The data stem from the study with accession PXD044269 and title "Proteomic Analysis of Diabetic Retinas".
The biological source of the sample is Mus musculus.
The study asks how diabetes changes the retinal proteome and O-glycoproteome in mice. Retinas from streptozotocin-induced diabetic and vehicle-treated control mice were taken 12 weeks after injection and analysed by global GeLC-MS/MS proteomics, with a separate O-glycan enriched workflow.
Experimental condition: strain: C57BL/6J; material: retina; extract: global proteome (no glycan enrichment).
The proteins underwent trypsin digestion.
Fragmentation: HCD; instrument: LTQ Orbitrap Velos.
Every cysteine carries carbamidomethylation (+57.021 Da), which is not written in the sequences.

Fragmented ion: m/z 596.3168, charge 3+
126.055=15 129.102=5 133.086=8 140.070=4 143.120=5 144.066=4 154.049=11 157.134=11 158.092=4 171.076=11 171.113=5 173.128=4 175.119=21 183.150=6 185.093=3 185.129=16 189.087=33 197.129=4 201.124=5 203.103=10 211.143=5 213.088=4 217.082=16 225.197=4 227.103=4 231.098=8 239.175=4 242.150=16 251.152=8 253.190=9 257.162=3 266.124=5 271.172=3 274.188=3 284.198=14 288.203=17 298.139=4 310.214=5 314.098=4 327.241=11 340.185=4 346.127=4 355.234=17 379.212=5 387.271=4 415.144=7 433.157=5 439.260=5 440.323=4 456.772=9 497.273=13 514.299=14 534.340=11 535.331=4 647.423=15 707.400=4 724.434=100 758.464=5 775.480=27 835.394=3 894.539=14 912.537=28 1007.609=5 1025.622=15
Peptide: SETEDSILHQLFIVR - 0.98
Modifications: none | Monoisotopic mass: 1785.9261 Da | Error: +1.4 ppm | Matched intensity: 30% | Bonds covered: 9 of 14 | From protein: DCC-interacting protein 13-alpha (Appl1, Q8K3H0) | Residues: 490-504 | Protein's organism: Mus musculus | Neutral mass: 1785.929 Da | Order not shown by the fragments: S1-E2, T3-I7
Fragment annotation:
126.055=15(?) 129.102=5(?) 133.086=8(?) 140.070=4(?) 143.120=5(?) 144.066=4(?) 154.049=11(?) 157.134=11(?) 158.092=4(y1-NH3) 171.076=11(?) 171.113=5(?) 173.128=4(?) 175.119=21(y1) 183.150=6(?) 185.093=3(?) 185.129=16(?) 189.087=33(a2) 197.129=4(?) 201.124=5(?) 203.103=10(?) 211.143=5(?) 213.088=4(?) 217.082=16(b2) 225.197=4(?) 227.103=4(?) 231.098=8(?) 239.175=4(?) 242.150=16(?) 251.152=8(?) 253.190=9(?) 257.162=3(y2-NH3) 266.124=5(?) 271.172=3(?) 274.188=3(y2) 284.198=14(?) 288.203=17(?) 298.139=4(?) 310.214=5(?) 314.098=4(?) 327.241=11(?) 340.185=4(?) 346.127=4(internal TED) 355.234=17(?) 379.212=5(?) 387.271=4(y3) 415.144=7(?) 433.157=5(internal TEDS) 439.260=5(?) 440.323=4(?) 456.772=9(y7 2+) 497.273=13(?) 514.299=14(?) 534.340=11(y4) 535.331=4(?) 647.423=15(y5) 707.400=4(?) 724.434=100(?) 758.464=5(?) 775.480=27(y6) 835.394=3(?) 894.539=14(?) 912.537=28(y7) 1007.609=5(?) 1025.622=15(y8)